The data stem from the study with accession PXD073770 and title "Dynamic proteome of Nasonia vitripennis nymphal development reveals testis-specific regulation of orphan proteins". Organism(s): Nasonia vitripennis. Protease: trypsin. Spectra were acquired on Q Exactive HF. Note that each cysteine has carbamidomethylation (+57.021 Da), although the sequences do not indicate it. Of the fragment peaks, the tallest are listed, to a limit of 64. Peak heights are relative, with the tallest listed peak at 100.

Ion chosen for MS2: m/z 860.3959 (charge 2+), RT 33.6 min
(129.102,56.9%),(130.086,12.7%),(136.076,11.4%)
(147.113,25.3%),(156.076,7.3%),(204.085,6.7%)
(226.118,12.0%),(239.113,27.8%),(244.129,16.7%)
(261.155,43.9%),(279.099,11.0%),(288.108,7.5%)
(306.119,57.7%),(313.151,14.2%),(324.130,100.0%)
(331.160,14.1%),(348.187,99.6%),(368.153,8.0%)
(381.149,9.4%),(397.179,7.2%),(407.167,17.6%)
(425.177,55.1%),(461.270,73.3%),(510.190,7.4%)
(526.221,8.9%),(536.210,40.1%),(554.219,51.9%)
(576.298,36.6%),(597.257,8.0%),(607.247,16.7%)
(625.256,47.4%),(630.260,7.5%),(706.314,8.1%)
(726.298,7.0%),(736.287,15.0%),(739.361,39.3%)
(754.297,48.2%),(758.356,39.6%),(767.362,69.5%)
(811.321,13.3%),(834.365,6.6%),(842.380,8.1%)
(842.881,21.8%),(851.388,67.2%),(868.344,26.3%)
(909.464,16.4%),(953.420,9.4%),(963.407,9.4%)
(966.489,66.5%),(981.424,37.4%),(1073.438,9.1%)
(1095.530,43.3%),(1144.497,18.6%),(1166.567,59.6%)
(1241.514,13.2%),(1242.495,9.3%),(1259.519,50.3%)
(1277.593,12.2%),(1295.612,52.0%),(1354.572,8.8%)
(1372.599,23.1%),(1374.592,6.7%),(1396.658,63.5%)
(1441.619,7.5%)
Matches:
#1 GEHTEAEGGIYDISNK - 99%
Modified residues: none; Chemical formula: C72H110N20O29; Mass error: +1.4 ppm; Share of listed intensity explained: 91%; Backbone bonds with an ion: 14 of 15; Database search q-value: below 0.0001; Stretches of unproven order: G1-E2
Marked peaks:
b3 324.130
y3 348.187
y4 461.270
y14(2+) 767.362
precursor-H2O(2+) 851.388
y9 966.489
y13 1396.658
y11 1166.567
b3-H2O 306.119
y1-H2O 129.102
b4 425.177
y12 1295.612
b5 554.219
b12 1259.519
b7 754.297
b6 625.256
y2 261.155
y10 1095.530
b5-H2O 536.210
y14-H2O(2+) 758.356
y6 739.361
b10 981.424
y5 576.298
int(HT) 239.113
b9 868.344
y1 147.113
b13 1372.599
b11 1144.497
b4-H2O 407.167
b6-H2O 607.247
y2-NH3 244.129
y8 909.464
b7-H2O 736.287
y3-NH3 331.160
b8 811.321
b12-H2O 1241.514
y1-NH3 130.086
y12-H2O 1277.593
Y immonium 136.076
int(YD) 279.099
b10-H2O 963.407
a5 526.221
int(EHT) 368.153
b12(2+) 630.260
b14-H2O 1441.619
a4 397.179